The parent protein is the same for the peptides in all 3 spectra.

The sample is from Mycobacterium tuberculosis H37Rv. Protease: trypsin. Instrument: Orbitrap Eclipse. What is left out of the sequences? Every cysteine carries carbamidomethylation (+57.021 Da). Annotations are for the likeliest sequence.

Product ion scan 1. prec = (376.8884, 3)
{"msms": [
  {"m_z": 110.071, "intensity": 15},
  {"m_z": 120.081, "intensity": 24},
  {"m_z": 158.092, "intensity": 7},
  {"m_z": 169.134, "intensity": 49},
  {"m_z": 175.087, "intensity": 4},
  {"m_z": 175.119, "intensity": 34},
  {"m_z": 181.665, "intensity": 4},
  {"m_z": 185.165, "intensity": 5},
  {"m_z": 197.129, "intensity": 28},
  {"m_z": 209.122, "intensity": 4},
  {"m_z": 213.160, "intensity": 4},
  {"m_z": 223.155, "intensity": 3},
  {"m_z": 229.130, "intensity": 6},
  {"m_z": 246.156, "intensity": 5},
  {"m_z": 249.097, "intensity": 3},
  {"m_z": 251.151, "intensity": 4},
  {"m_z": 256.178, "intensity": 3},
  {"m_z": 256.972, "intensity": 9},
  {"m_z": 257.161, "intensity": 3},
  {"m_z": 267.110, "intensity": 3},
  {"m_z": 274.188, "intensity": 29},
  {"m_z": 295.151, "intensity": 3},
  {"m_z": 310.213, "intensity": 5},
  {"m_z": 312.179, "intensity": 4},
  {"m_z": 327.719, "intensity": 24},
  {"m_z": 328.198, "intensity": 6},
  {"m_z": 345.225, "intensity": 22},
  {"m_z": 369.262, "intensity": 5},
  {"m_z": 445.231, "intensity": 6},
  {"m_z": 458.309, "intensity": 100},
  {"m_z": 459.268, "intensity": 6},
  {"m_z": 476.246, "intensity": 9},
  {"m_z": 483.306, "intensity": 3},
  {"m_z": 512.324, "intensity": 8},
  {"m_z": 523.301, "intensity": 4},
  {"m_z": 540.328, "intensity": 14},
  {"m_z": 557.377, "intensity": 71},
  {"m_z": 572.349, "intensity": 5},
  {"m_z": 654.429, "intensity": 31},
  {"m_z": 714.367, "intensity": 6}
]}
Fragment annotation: 175.119 is y1, 274.188 is y2, 476.246 is y4, 256.178 is b2, 369.262 is b3, 483.306 is b4, 540.328 is b5, 158.092 is y1-NH3, 257.161 is y2-NH3, 120.081 is b2-NH3++, 523.301 is b5-NH3
Possible sequences:
1. RVLNGLSDVR (prob. 0.99)
Another precursor seems to contribute: VPVIVAR (2+, m/z 377.25): 197.129 is b2, 246.156 is y2, 345.225 is y3, 458.309 is y4, 557.377 is y5, 654.429 is y6

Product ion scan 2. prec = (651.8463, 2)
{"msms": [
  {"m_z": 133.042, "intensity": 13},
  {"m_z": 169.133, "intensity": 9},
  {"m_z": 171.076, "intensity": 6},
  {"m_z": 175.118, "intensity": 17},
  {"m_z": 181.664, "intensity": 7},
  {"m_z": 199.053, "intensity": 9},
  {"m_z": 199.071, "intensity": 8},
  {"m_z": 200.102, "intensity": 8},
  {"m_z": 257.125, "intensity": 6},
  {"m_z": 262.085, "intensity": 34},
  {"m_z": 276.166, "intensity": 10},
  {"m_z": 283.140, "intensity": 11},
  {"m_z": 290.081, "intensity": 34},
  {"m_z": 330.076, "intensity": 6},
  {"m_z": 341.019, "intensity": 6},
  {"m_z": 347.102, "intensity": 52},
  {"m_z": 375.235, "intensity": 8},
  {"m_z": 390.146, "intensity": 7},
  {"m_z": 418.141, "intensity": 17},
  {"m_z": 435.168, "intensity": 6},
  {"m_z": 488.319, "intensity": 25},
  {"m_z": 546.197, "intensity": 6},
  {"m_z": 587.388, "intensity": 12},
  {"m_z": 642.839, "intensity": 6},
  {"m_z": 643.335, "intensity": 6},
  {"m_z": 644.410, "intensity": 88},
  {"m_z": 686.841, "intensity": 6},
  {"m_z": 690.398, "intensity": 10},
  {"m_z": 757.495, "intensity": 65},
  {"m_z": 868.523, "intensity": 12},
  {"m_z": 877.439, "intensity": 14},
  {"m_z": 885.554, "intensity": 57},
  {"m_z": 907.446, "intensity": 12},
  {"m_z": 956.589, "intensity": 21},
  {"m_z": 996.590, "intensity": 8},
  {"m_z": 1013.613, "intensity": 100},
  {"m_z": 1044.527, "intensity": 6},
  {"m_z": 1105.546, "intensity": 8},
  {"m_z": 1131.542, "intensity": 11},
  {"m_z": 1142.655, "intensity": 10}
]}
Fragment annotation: 175.118 is y1, 276.166 is y2, 375.235 is y3, 488.319 is y4, 587.388 is y5, 644.410 is y6, 757.495 is y7, 885.554 is y8, 956.589 is y9, 1013.613 is y10, 1142.655 is y11, 290.081 is b2, 347.102 is b3, 418.141 is b4, 546.197 is b5, 868.523 is y8-NH3, 996.590 is y10-NH3, 133.042 is a1, 262.085 is a2, 390.146 is a4, 642.839 is parent-H2O++, 643.335 is parent-NH3++, 200.102 is int. AQ, 257.125 is int. GAQ
Possible sequences:
1. CEGAQLGVLVTR (prob. 0.99)

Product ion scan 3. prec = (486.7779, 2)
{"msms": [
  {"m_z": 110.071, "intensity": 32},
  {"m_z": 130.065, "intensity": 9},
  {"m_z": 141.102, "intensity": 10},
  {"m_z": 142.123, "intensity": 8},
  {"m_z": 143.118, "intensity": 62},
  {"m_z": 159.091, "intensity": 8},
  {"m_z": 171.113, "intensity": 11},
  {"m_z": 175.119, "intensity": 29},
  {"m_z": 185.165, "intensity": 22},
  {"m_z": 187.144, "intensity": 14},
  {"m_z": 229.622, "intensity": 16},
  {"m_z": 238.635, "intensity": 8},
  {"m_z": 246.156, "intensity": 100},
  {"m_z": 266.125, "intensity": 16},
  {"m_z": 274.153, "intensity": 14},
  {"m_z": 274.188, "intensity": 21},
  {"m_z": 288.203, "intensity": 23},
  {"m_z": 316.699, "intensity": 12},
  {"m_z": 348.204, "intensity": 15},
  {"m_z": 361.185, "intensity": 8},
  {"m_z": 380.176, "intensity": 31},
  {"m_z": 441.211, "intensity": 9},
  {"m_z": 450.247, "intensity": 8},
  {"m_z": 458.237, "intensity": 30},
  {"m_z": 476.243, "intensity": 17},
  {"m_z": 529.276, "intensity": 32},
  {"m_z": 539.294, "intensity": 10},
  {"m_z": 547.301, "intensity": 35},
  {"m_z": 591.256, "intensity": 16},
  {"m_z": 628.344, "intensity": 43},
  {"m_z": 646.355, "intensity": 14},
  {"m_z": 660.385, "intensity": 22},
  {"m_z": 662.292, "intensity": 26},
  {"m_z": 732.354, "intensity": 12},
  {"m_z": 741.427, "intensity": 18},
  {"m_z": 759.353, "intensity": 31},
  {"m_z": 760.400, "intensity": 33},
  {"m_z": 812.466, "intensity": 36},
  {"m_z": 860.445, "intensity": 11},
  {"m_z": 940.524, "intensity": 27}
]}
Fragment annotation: 175.119 is y1, 274.188 is y2, 476.243 is y4, 646.355 is y6, 760.400 is y7, 458.237 is y4-H2O, 229.622 is y4-H2O++, 628.344 is y6-H2O, 185.165 is a2
Possible sequences:
1. VLNGLSDVR (prob. 0.99)
Another precursor seems to contribute: AVPIHQAIVAPDAR (3+, m/z 486.61): 171.113 is b2, 246.156 is y2, 361.185 is y3, 529.276 is y5, 741.427 is y7, 812.466 is y8, 940.524 is y9

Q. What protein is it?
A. Possible carboxylase (Rv1722, P71980).

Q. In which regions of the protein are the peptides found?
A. RVLNGLSDVR (14-23), VLNGLSDVR (15-23), CEGAQLGVLVTR (439-450).

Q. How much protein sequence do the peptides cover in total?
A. 22/494 residues (4%).